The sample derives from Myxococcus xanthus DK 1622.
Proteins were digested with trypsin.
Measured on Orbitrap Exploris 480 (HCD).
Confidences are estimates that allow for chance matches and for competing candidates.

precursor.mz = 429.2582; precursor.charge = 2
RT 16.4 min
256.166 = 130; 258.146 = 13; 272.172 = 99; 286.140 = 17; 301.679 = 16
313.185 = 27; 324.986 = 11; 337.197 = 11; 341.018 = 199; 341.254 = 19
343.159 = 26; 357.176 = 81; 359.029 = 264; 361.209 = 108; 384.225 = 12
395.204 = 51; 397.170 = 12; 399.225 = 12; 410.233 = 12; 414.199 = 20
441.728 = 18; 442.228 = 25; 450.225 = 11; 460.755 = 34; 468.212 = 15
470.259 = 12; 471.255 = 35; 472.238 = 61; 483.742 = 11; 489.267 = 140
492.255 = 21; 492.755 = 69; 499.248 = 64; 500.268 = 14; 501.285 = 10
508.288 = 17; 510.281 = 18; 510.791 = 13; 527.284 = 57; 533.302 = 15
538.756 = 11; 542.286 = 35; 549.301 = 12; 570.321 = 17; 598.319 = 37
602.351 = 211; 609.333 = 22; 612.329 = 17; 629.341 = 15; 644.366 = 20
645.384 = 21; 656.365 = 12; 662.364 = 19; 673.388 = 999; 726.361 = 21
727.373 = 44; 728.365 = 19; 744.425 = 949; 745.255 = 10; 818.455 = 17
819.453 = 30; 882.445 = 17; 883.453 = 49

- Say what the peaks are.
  {"y3": 361.21, "y4": 489.27, "y5": 602.35, "y5^2": 301.68, "y6": 673.39, "y6^2": 337.20, "y7": 744.43, "b3": 256.17, "y4-H2O": 471.26, "y4-NH3": 472.24, "y6-NH3": 656.37, "internal ALQ": 313.19, "internal QDV": 343.16, "internal LQD": 357.18, "internal AALQ": 384.23}

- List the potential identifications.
  IAALQDVK [99%]

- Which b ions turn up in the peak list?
  b3.